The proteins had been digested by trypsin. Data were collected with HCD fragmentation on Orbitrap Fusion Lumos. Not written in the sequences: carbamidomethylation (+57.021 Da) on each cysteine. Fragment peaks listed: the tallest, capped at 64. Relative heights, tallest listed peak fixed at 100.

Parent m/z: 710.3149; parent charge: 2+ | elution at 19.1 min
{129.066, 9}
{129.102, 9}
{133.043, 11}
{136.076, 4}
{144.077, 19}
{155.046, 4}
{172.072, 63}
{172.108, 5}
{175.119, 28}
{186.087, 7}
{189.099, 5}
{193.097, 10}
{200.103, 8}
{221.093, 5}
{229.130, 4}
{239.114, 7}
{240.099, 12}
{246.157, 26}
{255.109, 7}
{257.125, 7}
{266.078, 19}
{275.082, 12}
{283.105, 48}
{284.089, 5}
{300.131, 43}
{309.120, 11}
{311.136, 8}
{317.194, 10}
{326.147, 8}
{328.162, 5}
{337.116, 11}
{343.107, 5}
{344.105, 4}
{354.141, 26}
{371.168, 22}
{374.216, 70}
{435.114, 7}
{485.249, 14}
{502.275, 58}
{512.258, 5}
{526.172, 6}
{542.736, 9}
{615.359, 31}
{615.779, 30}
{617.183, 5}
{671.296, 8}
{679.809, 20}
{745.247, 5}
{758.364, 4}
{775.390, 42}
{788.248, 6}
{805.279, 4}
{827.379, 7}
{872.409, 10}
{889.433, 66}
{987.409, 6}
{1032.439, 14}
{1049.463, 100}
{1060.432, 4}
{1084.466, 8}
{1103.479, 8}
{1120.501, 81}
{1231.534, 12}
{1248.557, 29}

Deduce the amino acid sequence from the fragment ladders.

The precursor m/z of 710.3149 at charge 2+ translates to a neutral mass of 1418.615 Da.

Series: y; read from: C-terminus; start: water plus a proton (19.018):
y1 175.119: +156.101 = R
y2 246.157: +71.038 = A
y3 317.194: +71.037 = A
y4 374.216: +57.022 = G
y5 502.275: +128.059 = Q
y6 615.359: +113.084 = L/I
y7 775.390: +160.031 = C(+57.02)
y8 889.433: +114.043 = N
y9 1049.463: +160.030 = C(+57.02)
y10 1120.501: +71.038 = A
y11 1248.557: +128.056 = Q
Subtract the last y ion from the whole peptide (MH+): 171.07 = tentatively G + N, order unknown

Starting from a proton (1.007), the b series reads from the N-terminus:
b? 172.072: +171.065 = tentatively G + N, order unknown
b? 300.131: +128.059 = Q
b? 371.168: +71.037 = A
b? 805.279: +434.111 = a gap, not read here

These steps get as far as {171.065}QACNCLQGAAR, leaving the gaps open. L = Leu or Ile.

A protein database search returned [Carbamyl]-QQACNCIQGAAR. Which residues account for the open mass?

171.065: [Carbamyl]-Q, 171.064 by calculation
Calculated mass 1418.614 Da; observed 1418.615 Da.

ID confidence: 90%
Peak annotations: 129.066 = int. GA; 133.043 = C(cam) immonium; 144.077 = a1; 172.072 = b1; 172.108 = int. QA-CO; 175.119 = y1; 186.087 = int. QG; 200.103 = int. QA; 229.130 = y2-NH3; 246.157 = y2; 257.125 = int. QGA; 275.082 = int. CN; 283.105 = b2-NH3; 300.131 = b2; 317.194 = y3; 328.162 = int. QGAA; 354.141 = b3-NH3; 371.168 = b3; 374.216 = y4; 435.114 = int. CNC; 485.249 = y5-NH3; 502.275 = y5; 615.359 = y6; 758.364 = y7-NH3; 775.390 = y7; 788.248 = b6-NH3; 805.279 = b6; 872.409 = y8-NH3; 889.433 = y8; 1032.439 = y9-NH3; 1049.463 = y9; 1103.479 = y10-NH3; 1120.501 = y10; 1231.534 = y11-NH3; 1248.557 = y11